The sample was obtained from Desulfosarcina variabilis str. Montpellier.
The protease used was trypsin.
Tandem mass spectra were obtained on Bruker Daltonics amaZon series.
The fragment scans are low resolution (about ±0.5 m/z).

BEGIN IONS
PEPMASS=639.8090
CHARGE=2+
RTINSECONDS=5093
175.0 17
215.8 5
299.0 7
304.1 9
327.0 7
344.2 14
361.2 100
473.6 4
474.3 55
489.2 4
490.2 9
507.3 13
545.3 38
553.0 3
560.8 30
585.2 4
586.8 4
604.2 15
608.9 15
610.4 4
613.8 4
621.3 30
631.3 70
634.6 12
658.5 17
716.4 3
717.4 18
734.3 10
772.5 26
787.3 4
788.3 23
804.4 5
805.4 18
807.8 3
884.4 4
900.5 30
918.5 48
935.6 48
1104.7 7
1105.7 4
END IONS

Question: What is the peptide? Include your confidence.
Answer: GTNAYNLALGER
Confidence in the match: near certain, 99%

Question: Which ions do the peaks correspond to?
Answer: y3 (361.2); p-H2O²⁺ (631.3); y4 (474.3); b9 (918.5); y8 (935.6); y5 (545.3); b9-H2O (900.5); b6 (621.3); y10²⁺ (560.8); y7 (772.5); b8-NH3 (788.3); b8 (805.4); b7-NH3 (717.4); y6 (658.5); y1 (175.0); b6-NH3 (604.2); b4 (344.2); b5 (507.3); b7 (734.3); b5-NH3 (490.2); y2 (304.1); b11 (1104.7); b4-NH3 (327.0); b5-H2O (489.2); b8-H2O (787.3); b11+i (1105.7); b7-H2O (716.4)